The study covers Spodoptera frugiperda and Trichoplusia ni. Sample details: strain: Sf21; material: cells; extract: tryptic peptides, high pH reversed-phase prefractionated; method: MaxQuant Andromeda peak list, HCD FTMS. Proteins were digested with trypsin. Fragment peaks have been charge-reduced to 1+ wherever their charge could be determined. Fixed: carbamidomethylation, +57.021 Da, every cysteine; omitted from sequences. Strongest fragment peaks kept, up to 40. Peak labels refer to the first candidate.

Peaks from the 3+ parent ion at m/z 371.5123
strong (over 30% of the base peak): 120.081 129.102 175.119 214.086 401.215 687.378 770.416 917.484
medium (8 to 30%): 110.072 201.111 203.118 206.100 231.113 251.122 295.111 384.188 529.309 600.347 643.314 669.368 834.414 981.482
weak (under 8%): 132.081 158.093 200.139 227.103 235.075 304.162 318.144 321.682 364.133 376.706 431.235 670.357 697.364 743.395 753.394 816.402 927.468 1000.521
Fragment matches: 175.12 y1 +R, 304.16 y2 +E, 401.22 y3 +P, 201.11 y3²⁺, 529.31 y4 +K, 600.35 y5 +A, 687.38 y6 +S, 834.41 y7 +M(+15.99), 981.48 y8 +F, 158.09 y1-NH3, 384.19 y3-NH3, 669.37 y6-H2O, 670.36 y6-NH3, 770.42 y7-CH4SO, 816.40 y7-H2O, 917.48 y8-CH4SO, 251.12 a2, 200.14 int. AK, 227.10 int. PE, 235.08 int. M(+15.99)S, 295.11 int. FM(+15.99), 120.08 imm(F)
Best match: MFM(+15.99)SAKPER (moderate); else M(+15.99)FMSAKPER (very low)
Too few site-determining ions to place the modification firmly.